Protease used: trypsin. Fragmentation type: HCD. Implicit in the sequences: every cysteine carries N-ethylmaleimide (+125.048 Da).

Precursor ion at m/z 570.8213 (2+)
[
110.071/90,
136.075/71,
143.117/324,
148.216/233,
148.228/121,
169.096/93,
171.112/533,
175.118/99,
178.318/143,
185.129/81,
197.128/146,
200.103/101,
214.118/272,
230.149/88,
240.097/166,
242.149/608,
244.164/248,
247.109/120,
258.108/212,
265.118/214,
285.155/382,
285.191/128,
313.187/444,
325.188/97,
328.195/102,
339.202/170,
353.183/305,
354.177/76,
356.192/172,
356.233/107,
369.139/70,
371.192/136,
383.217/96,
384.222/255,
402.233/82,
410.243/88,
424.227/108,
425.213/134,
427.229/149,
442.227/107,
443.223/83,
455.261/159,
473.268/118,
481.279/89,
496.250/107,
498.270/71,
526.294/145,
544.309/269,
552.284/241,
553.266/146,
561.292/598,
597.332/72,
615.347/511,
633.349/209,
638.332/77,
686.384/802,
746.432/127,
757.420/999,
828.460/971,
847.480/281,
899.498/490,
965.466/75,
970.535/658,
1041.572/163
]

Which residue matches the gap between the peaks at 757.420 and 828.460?
Peak-to-peak difference 71.040; matches alanine (A), residue mass 71.037.

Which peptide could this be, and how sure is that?
- VAAAAAAAAASAPK, probability 99%

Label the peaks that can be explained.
{"a2": 143.117, "internal-AP": 169.096, "b2": 171.112, "internal-AAA": 214.118, "b3": 242.149, "y2": 244.164, "internal-AAAA": 285.155, "a4": 285.191, "b4": 313.187, "b5": 384.222, "y4": 402.233, "b6": 455.261, "y5": 473.268, "b7": 526.294, "y6": 544.309, "b8": 597.332, "y7": 615.347, "y8": 686.384, "y9": 757.420, "y10": 828.460, "y11": 899.498, "y12": 970.535, "y13": 1041.572}

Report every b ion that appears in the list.
b2, b3, b4, b5, b6, b7 and b8.

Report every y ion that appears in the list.
y2, y4, y5, y6, y7, y8, y9, y10, y11, y12 and y13.